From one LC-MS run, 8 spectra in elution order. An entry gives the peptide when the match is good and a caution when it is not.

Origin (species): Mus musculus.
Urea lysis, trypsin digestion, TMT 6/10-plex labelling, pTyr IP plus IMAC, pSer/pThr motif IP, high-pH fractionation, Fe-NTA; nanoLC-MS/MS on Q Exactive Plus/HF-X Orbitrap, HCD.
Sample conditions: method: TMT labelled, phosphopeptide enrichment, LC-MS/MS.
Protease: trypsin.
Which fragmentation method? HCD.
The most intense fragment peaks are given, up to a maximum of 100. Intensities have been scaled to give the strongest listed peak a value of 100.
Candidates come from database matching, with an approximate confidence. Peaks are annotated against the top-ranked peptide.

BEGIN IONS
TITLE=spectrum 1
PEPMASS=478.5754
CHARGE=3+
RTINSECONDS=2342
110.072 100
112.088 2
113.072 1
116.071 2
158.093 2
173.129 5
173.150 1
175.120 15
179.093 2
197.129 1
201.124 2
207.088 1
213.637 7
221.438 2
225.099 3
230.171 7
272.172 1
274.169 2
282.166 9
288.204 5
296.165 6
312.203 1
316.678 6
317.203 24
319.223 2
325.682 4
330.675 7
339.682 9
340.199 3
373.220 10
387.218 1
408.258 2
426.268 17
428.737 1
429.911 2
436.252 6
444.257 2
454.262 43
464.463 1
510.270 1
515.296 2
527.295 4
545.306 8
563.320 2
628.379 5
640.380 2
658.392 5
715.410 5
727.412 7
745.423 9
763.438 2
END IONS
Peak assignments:
  110.072 imm H
  454.262 b2
  317.203 b1
  426.268 a2
  175.120 y1
  339.682 b4²⁺
  745.423 y7-H3PO4
  545.306 y5-H3PO4
  230.171 tag ion
  330.675 b4-H2O²⁺
  436.252 b2-H2O
  296.165 b3²⁺
  288.204 y2
  658.392 y6-H3PO4
  173.129 int(SL-CO)
  225.099 int(HS)
  158.093 y1-NH3
  444.257 y4-H3PO4
  201.124 int(SL)
  112.088 imm R-NH3
  387.218 b5-H2O²⁺
  510.270 y9-H3PO4²⁺
  207.088 int(HS-H2O)
Putative peptide: [TMT6plex]-SHHSLTSS[Phospho]LR
ID confidence: toss-up
Next best: [TMT6plex]-SHHSLTS[Phospho]SLR (long shot); [TMT6plex]-SHHS[Phospho]LTSSLR (long shot); [TMT6plex]-SHHSLT[Phospho]SSLR (long shot)
Localization is not certain.

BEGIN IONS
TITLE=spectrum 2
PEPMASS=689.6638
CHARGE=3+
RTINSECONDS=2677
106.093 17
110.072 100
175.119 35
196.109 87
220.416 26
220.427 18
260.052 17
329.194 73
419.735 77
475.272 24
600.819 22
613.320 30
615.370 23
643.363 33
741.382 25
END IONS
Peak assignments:
  110.072 imm H
  329.194 y3
  175.119 y1
  643.363 b5
  613.320 y5
  741.382 y6
  475.272 b3
  615.370 a5
Putative peptide: [TMT6plex]-GSTPAGS[Phospho]PPQHQFHPGR
ID confidence: very likely
Molecular formula: C84[13C]4H133N27[15N]O28P
Share of listed intensity explained: 56%

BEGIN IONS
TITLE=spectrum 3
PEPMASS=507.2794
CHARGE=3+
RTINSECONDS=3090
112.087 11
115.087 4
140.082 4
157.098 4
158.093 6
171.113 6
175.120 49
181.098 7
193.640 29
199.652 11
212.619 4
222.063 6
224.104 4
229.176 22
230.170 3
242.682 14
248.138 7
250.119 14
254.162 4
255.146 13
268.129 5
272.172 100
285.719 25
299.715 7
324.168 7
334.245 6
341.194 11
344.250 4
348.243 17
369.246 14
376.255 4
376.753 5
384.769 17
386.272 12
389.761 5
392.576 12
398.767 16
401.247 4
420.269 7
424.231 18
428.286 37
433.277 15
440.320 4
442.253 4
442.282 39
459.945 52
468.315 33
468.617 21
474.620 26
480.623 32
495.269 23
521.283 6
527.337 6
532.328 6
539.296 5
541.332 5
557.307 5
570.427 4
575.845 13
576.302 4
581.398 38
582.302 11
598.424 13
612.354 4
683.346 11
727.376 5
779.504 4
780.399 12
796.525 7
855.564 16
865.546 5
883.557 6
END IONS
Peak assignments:
  272.172 y2
  175.120 y1
  442.282 b6²⁺
  581.398 b3-NH3
  468.315 b2-NH3
  193.640 b1²⁺
  474.620 precursor-H3PO4³⁺
  348.243 b4²⁺
  855.564 a6
  398.767 b5²⁺
  433.277 b6-H2O²⁺
  255.146 y2-NH3
  575.845 b9-H3PO4²⁺
  598.424 b3
  386.272 b1
  341.194 y3-H3PO4
  112.087 imm R-NH3
  796.525 b5
  299.715 b3²⁺
  158.093 y1-NH3
  532.328 b8-H2O²⁺
  883.557 b6
  389.761 b5-H2O²⁺
  539.296 y5-H3PO4
  727.376 y7-H3PO4
  865.546 b6-H2O
  541.332 b8²⁺
  779.504 b5-NH3
  570.427 a3
  254.162 y2-H2O
  230.170 tag ion
Putative peptide: [TMT6plex]-RVLPTSPTS[Phospho]PR
ID confidence: very likely
Next best: [TMT6plex]-RVLPTS[Phospho]PTSPR (long shot)
Localization is not certain.
Molecular formula: C60[13C]4H112N18[15N]O21P
Share of listed intensity explained: 53%

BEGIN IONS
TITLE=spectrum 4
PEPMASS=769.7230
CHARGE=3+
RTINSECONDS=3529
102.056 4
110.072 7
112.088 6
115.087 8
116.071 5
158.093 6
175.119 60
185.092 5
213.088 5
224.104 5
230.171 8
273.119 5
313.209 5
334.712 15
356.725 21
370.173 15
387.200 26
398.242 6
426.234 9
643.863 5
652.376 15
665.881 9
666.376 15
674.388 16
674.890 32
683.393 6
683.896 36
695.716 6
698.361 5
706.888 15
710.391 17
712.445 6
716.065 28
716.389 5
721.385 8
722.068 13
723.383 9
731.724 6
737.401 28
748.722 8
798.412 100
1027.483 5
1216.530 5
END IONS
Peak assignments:
  798.412 y7
  175.119 y1
  387.200 y3
  356.725 b4-H3PO4²⁺
  370.173 y3-NH3
  723.383 b3
  230.171 tag ion
  712.445 b4-H3PO4
  158.093 y1-NH3
  112.088 imm R-NH3
  1027.483 y9
  273.119 y2-NH3
  213.088 int(DP)
  313.209 b3-H3PO4²⁺
  185.092 int(DP-CO)
Putative peptide: [TMT6plex]-RRT[Phospho]SM[Oxidation]PLLNDPQSVPDR
ID confidence: likely
Next best: [TMT6plex]-RRTS[Phospho]M[Oxidation]PLLNDPQSVPDR (long shot)
Localization is not certain.

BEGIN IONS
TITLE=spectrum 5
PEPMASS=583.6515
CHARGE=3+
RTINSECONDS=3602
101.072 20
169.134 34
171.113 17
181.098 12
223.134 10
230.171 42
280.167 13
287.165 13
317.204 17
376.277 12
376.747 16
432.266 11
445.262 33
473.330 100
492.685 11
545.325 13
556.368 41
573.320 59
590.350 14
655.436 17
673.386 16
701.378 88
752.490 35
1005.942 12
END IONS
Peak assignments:
  473.330 y2
  701.378 b4
  573.320 b3
  230.171 tag ion
  556.368 y3-H3PO4
  752.490 y5-H3PO4
  445.262 b2
  101.072 imm Q
  317.204 b1
  655.436 y4-H3PO4
  376.747 y5-H3PO4²⁺
  673.386 a4
  545.325 a3
  376.277 y1
Putative peptide: [TMT6plex]-SQQQPTPVT[Phospho]PK[TMT6plex]
ID confidence: near certain
Molecular formula: C68[13C]8H128N17[15N]2O25P
Share of listed intensity explained: 78%

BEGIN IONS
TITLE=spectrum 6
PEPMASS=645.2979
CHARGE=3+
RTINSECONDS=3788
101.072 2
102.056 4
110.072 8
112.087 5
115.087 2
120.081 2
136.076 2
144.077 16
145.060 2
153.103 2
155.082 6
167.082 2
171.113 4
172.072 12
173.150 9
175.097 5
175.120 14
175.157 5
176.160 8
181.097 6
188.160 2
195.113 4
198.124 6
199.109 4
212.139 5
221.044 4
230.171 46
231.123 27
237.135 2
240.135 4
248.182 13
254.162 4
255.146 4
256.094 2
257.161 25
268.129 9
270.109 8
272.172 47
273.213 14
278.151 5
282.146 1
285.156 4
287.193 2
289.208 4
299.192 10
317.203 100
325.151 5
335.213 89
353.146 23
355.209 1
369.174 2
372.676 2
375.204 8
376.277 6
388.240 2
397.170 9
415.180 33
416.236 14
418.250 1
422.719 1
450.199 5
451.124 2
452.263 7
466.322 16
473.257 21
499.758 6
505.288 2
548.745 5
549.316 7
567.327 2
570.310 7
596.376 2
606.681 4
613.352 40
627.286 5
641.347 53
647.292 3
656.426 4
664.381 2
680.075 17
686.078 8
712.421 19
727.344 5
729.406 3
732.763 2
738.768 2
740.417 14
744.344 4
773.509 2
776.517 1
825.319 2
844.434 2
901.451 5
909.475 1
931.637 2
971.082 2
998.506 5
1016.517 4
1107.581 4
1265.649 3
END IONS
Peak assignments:
  641.347 b5
  272.172 y2
  230.171 tag ion
  613.352 a5
  473.257 b3
  712.421 a6
  740.417 b6
  175.120 y1
  416.236 b2
  270.109 int(PGD)
  570.310 b4
  452.263 y4-H3PO4
  549.316 y5-H3PO4
  112.087 imm R-NH3
  548.745 y10-H3PO4²⁺
  102.056 imm E
  744.344 y6
  255.146 y2-NH3
  254.162 y2-H2O
  647.292 y5
  388.240 a2
  287.193 b1
  372.676 y6²⁺
  451.124 int(PGDT[Phospho])
  355.209 y3-H3PO4
Putative peptide: [TMT6plex]-GEGPAVPGDT[Phospho]PPPT[Phospho]PR
ID confidence: near certain
Molecular formula: C75[13C]4H127N20[15N]O31P2
Share of listed intensity explained: 35%

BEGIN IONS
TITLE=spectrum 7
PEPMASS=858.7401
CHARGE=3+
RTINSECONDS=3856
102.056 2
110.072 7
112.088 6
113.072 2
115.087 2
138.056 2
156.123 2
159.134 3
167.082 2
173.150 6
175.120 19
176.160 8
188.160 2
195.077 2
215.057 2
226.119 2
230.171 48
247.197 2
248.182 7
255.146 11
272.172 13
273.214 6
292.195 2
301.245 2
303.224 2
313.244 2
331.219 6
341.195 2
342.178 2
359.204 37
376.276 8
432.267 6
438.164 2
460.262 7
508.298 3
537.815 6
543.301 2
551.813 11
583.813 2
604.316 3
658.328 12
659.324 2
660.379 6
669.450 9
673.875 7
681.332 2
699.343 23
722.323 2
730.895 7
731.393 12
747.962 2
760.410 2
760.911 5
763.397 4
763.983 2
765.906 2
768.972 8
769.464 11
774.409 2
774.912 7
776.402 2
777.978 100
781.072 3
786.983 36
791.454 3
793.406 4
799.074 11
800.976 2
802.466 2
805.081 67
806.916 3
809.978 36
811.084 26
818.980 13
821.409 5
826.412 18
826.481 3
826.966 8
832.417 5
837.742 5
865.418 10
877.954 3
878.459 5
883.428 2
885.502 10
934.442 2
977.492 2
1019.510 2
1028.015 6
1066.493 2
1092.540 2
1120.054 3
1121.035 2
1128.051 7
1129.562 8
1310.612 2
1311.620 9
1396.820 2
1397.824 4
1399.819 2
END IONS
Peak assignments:
  230.171 tag ion
  359.204 y3
  699.343 y6
  175.120 y1
  272.172 y2
  658.328 b4-CH4SO
  255.146 y2-NH3
  865.418 y8-H2O
  460.262 b2
  331.219 b1
  432.267 a2
  112.088 imm R-NH3
  877.954 y14-H3PO4²⁺
  341.195 y3-H2O
  303.224 a1
  883.428 y8
  1310.612 y12-H3PO4
  583.813 b6²⁺
  1066.493 y10-H3PO4
  722.323 b4
  681.332 y6-H2O
  543.301 b3-CH4SO
  102.056 imm E
  342.178 y3-NH3
Putative peptide: [TMT6plex]-TEM[Oxidation]DK[TMT6plex]SPFNS[Phospho]PSPQDSPR
ID confidence: likely
Next best: [TMT6plex]-TEM[Oxidation]DK[TMT6plex]SPFNSPS[Phospho]PQDSPR (long shot)
Localization is not certain.

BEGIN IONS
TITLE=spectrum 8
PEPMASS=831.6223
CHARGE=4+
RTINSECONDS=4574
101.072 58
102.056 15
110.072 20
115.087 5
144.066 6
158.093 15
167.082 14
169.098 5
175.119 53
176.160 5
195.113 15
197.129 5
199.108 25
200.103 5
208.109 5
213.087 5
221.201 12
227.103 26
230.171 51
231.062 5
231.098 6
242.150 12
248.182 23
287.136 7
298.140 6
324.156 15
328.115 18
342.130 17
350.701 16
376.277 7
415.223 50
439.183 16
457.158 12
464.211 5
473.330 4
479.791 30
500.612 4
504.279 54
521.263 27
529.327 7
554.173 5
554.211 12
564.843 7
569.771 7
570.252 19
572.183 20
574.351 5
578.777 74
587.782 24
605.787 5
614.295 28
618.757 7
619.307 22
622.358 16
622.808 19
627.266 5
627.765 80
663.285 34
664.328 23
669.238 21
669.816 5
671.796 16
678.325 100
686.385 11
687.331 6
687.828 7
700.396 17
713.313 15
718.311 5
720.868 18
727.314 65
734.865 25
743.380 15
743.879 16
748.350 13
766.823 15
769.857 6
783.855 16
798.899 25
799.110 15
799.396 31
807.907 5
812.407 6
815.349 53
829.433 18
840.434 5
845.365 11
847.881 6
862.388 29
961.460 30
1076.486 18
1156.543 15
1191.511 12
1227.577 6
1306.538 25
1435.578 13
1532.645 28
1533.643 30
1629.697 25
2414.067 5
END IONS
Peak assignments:
  678.325 b11-H3PO4²⁺
  627.765 b9²⁺
  578.777 b9-H3PO4²⁺
  727.314 b11²⁺
  101.072 imm Q
  504.279 y4
  175.119 y1
  815.349 y14²⁺
  230.171 tag ion
  415.223 b6-H3PO4²⁺
  663.285 b10²⁺
  799.396 b13-H3PO4²⁺ M+1
  1533.643 y13 M+1
  961.460 y8
  862.388 y7
  614.295 b10-H3PO4²⁺
  1532.645 y13
  521.263 b8-H3PO4²⁺
  227.103 int(EP)
  1306.538 y11
  798.899 b13-H3PO4²⁺
  1629.697 y14
  199.108 int(EP-CO)
  734.865 b12-H3PO4²⁺
  619.307 y5
  669.238 int(PPEDDD)
  572.183 int(PEDDD)
  570.252 b8²⁺
  1076.486 y9
  328.115 int(PDD)
  829.433 b6-H3PO4
  700.396 b5-H3PO4
  342.130 int(EPD)
  439.183 int(PPED)
  350.701 b5-H3PO4²⁺
  783.855 b12²⁺
  324.156 int(PPE)
  195.113 int(PP)
  102.056 imm E
  158.093 y1-NH3
  766.823 y13²⁺
  1156.543 b9-H3PO4
  1435.578 y12
  748.350 y6
  554.211 int(PPEDD)
  242.150 int(QL)
  457.158 int(EPDD)
  1191.511 y10
  845.365 y7-NH3
  287.136 y2-NH3
  618.757 b9-H2O²⁺
  1227.577 b10-H3PO4
  847.881 b13²⁺
  464.211 b6²⁺
  200.103 int(AQ)
  231.062 int(DD)
  213.087 int(PD)
  574.351 b3
  718.311 b11-H2O²⁺
Putative peptide: [TMT6plex]-TSRGS[Phospho]EPDDAQLQPPEDDDVNEDTVER
ID confidence: likely
Next best: [TMT6plex]-T[Phospho]SRGSEPDDAQLQPPEDDDVNEDTVER (long shot); [TMT6plex]-TS[Phospho]RGSEPDDAQLQPPEDDDVNEDTVER (long shot)
Localization is not certain.